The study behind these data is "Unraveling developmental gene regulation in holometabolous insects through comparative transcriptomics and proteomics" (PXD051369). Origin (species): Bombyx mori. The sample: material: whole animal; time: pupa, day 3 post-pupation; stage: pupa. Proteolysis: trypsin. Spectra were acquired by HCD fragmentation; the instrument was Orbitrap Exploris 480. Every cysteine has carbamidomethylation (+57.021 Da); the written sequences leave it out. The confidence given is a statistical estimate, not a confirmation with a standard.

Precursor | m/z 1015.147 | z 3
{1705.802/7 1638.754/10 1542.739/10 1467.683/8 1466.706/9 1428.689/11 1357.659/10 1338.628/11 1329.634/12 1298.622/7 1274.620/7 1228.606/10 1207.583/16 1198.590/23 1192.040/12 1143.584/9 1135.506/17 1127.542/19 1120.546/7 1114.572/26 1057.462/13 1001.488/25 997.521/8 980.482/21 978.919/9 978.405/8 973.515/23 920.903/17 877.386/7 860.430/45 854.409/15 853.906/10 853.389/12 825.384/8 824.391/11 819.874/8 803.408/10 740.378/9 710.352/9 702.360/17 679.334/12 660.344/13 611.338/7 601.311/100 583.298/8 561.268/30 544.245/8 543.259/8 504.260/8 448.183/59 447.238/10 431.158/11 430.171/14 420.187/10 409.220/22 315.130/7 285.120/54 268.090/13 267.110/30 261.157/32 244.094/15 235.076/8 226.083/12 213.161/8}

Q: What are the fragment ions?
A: int EN-18 = 226.083, int SM(ox) = 235.076, int EN = 244.094, y3 = 261.157, int NEA = 315.130, y4 = 447.238, y5 = 504.260, y6 = 601.311, b6 = 611.338, b12(2+) = 679.334, y7 = 702.360, b7 = 740.378, y8 = 803.408, y9 = 860.430, y10 = 973.515, b9 = 1001.488, b10 = 1114.572, y11 = 1120.546, y12-64 = 1143.584, y12 = 1207.583, b11 = 1228.606, y13-64 = 1274.620, y13 = 1338.628, b12 = 1357.659, b13 = 1428.689, b14 = 1542.739, b15 = 1705.802

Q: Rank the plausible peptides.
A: GVFHGLENFINEANYMSM(ox)IGTTPGWGGK (prob. 0.99)